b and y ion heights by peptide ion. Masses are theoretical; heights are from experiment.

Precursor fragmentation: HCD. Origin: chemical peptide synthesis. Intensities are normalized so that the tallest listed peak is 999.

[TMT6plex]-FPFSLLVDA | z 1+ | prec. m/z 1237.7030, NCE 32
377.239   999 = b1;
474.291   130 = b2;
530.318   100 = y5;
621.360   290 = b3;
708.392   769 = b4;
821.476   689 = b5;
861.472   110 = y8;
934.560   729 = b6;
1033.628   210 = b7;
1148.655   330 = b8

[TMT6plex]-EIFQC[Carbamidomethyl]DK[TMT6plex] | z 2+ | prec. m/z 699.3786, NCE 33
359.213   749 = b1;
376.276   999 = y1;
390.200   10 = y4++;
472.297   430 = b2;
491.303   100 = y2;
619.365   190 = b3;
651.333   180 = y3;
747.424   110 = b4;
779.392   120 = y4;
907.455   30 = b5;
926.460   190 = y5;
1022.481   210 = b6;
1039.544   120 = y6

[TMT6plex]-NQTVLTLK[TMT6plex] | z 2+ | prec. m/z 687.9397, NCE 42
344.213   949 = b1;
376.276   919 = y1;
472.272   739 = b2;
489.360   430 = y2;
573.319   999 = b3;
590.407   519 = y3;
672.388   679 = b4;
703.492   350 = y4;
785.472   370 = b5;
802.560   100 = y5;
886.520   150 = b6;
903.608   80 = y6;
999.604   20 = b7;
1031.666   30 = y7

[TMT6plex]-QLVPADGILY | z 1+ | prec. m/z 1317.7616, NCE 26
358.229   60 = b1;
471.313   200 = b2;
570.381   999 = b3;
667.434   10 = b4;
738.471   70 = b5;
748.388   240 = y7;
847.456   30 = y8;
853.498   529 = b6;
910.520   60 = b7;
960.540   10 = y9;
1023.604   270 = b8;
1136.688   270 = b9

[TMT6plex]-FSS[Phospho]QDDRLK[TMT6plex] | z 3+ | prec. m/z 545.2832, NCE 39
323.234   360 = y3++;
376.276   320 = y1;
377.239   130 = b1;
380.748   999 = y4++;
438.261   20 = y5++;
464.271   40 = b2;
489.360   230 = y2;
502.290   60 = y6++

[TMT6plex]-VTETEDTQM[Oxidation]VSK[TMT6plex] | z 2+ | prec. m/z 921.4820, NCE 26
329.239   799 = b1;
376.276   400 = y1;
430.286   200 = b2;
463.308   599 = y2;
559.329   400 = b3;
562.376   200 = y3;
789.419   200 = b5;
904.446   999 = b6;
938.518   599 = y6;
1513.725   200 = y11

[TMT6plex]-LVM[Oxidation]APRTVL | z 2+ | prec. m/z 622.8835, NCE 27
231.170   130 = y2;
343.254   999 = b1;
442.323   480 = b2;
457.278   599 = b6++;
507.802   360 = b7++;
557.336   849 = b8++;
585.372   300 = y5;
589.358   190 = b3;
656.409   260 = y6;
660.395   430 = b4;
803.444   150 = y7;
902.513   380 = y8

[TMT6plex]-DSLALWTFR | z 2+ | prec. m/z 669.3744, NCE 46
175.119   440 = y1;
305.161   170 = y4++;
322.187   100 = y2;
345.197   250 = b1;
423.235   60 = y3;
432.229   350 = b2;
545.313   559 = b3;
609.314   60 = y4;
616.350   999 = b4;
722.398   40 = y5;
729.434   340 = b5;
793.436   50 = y6;
906.520   30 = y7;
915.514   10 = b6;
993.552   150 = y8

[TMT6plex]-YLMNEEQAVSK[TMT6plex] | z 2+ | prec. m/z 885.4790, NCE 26
376.276   430 = y1;
393.234   719 = b1;
463.308   999 = y2;
506.318   599 = b2;
562.376   370 = y3;
633.413   320 = y4;
637.358   569 = b3;
689.366   40 = y10++;
751.401   300 = b4;
761.472   390 = y5;
880.444   450 = b5;
890.514   470 = y6;
1009.486   430 = b6;
1019.557   250 = y7;
1133.600   480 = y8;
1137.545   330 = b7;
1208.582   430 = b8;
1264.641   500 = y9;
1307.650   649 = b9;
1377.724   589 = y10;
1394.682   230 = b10

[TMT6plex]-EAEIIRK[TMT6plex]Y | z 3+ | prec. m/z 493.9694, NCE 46
182.081   70 = y1;
348.224   20 = y3++;
359.213   340 = b1;
404.766   20 = y4++;
430.250   430 = b2;
461.308   50 = y5++;
471.285   30 = b6++;
539.339   220 = y2;
559.292   999 = b3;
561.348   50 = y7++;
672.377   220 = b4;
785.461   60 = b5;
941.562   20 = b6

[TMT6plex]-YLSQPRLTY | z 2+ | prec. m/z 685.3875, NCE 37
182.081   100 = y1;
283.129   140 = y2;
393.234   509 = b1;
396.213   20 = y3;
487.785   450 = b6++;
506.318   360 = b2;
544.327   40 = b7++;
552.314   30 = y4;
593.350   480 = b3;
594.851   100 = b8++;
649.367   310 = y5;
721.408   999 = b4;
777.425   60 = y6;
818.461   60 = b5;
864.457   340 = y7;
977.541   420 = y8

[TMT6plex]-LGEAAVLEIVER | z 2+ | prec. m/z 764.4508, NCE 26
175.119   999 = y1;
304.162   60 = y2;
343.254   739 = b1;
400.276   140 = b2;
403.230   70 = y3;
516.314   649 = y4;
529.318   559 = b3;
600.355   210 = b4;
645.357   60 = y5;
671.393   220 = b5;
758.441   130 = y6;
770.461   240 = b6;
857.509   120 = y7;
883.545   140 = b7;
928.546   130 = y8;
999.583   290 = y9;
1012.588   529 = b8;
1125.672   170 = b9;
1128.626   50 = y10;
1185.647   430 = y11;
1224.740   110 = b10;
1353.783   340 = b11

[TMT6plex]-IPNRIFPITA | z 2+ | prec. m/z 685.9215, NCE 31
191.103   180 = y2;
343.254   999 = b1;
401.239   170 = y4;
412.271   30 = b5++;
485.805   200 = b6++;
534.332   160 = b7++;
548.308   50 = y5;
554.350   10 = b3;
590.874   420 = b8++;
641.398   360 = b9++;
710.451   20 = b4;
823.535   20 = b5;
931.536   20 = y8;
970.604   80 = b6;
1028.589   889 = y9;
1180.740   60 = b8

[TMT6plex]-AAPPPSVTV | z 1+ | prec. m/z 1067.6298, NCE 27
301.207   30 = b1;
372.244   240 = b2;
469.297   110 = b3;
502.287   20 = y5;
566.350   10 = b4;
599.340   150 = y6;
696.393   999 = y7;
750.435   30 = b6;
767.430   100 = y8;
849.503   80 = b7;
950.551   30 = b8